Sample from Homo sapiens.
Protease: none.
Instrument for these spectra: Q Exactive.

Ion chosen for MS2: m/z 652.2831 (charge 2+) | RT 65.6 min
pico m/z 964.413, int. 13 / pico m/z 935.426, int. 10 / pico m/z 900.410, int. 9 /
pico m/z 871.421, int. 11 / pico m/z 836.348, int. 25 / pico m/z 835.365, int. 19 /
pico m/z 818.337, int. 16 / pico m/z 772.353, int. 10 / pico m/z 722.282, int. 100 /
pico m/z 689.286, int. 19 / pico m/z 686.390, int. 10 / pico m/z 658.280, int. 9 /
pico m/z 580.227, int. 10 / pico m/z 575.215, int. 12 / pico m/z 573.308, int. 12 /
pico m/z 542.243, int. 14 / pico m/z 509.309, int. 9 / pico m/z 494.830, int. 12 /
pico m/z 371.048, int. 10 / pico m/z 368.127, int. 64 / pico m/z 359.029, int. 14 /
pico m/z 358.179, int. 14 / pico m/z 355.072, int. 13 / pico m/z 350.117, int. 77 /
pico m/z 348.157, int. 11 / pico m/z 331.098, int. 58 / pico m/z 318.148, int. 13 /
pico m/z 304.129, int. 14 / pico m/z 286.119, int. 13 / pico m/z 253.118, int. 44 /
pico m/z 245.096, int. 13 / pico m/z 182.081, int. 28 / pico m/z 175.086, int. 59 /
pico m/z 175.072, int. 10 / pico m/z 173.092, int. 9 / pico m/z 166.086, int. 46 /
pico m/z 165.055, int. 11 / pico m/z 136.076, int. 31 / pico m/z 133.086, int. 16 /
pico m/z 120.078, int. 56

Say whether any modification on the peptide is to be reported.
Yes, report oxidation on M1.

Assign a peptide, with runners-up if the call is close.
  M(+15.99)PTDNFIESSF | firm

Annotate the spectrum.
- 722.282: b6
- 120.078: imm. F
- 166.086: y1
- 253.118: y2
- 835.365: b7
- 818.337: b7-NH3
- 245.096: b2
- 964.413: b8
- 318.148: a3
- 575.215: b5
- 900.410: b8-CH4SO
- 658.280: b6-CH4SO

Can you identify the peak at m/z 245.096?
m/z 245.096 is identified as b2, representing the first 2 residues (MP), charge 1+.

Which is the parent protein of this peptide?
Phenylalanine--tRNA ligase alpha subunit (FARSA, Q9Y285), residues 246 to 256.

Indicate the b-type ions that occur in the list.
b2, b5, b6, b7 and b8.

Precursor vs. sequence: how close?
Referenced to the computed m/z of 652.2792, the error is +6.0 ppm.